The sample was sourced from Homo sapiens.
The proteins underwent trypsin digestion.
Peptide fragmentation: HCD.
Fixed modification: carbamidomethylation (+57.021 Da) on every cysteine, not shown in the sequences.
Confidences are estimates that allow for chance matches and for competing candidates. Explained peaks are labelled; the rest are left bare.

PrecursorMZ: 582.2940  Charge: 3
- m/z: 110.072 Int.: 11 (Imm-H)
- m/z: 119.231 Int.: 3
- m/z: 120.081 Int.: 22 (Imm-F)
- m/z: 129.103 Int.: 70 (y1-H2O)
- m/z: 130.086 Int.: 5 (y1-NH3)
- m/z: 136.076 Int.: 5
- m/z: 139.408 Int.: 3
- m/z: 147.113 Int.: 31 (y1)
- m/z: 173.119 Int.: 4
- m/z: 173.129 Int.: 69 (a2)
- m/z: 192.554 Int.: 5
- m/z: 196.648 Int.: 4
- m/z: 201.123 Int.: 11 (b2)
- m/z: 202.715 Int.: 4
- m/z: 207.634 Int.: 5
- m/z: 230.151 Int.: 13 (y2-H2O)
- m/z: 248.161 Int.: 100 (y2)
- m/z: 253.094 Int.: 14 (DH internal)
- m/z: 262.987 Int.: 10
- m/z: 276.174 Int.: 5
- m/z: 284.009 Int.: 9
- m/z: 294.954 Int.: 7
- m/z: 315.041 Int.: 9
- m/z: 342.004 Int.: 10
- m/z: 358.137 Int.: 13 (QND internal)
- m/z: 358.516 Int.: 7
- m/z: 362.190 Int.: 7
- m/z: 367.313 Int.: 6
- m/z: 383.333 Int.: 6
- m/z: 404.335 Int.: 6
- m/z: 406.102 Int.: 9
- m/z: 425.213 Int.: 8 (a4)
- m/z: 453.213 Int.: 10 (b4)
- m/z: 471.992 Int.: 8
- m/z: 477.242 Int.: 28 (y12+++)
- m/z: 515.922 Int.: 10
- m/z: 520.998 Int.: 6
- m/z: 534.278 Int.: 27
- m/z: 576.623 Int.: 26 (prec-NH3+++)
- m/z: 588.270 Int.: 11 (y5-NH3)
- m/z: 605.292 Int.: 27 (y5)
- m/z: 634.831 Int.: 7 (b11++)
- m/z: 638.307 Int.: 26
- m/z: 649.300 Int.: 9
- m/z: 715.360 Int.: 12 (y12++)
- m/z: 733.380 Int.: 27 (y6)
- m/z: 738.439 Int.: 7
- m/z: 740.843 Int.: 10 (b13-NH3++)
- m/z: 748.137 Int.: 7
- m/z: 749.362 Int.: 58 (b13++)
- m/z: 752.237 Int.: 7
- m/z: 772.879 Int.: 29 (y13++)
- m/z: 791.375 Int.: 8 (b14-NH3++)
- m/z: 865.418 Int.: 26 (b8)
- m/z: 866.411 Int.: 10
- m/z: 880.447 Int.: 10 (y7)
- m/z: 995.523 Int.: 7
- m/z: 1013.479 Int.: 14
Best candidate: SLDHQGINFKQNDTK (0.70); or SLDHQAVNFKQNDTK (0.25)
The fragments do not clearly separate these candidates.
Measured neutral mass: 1743.860 Da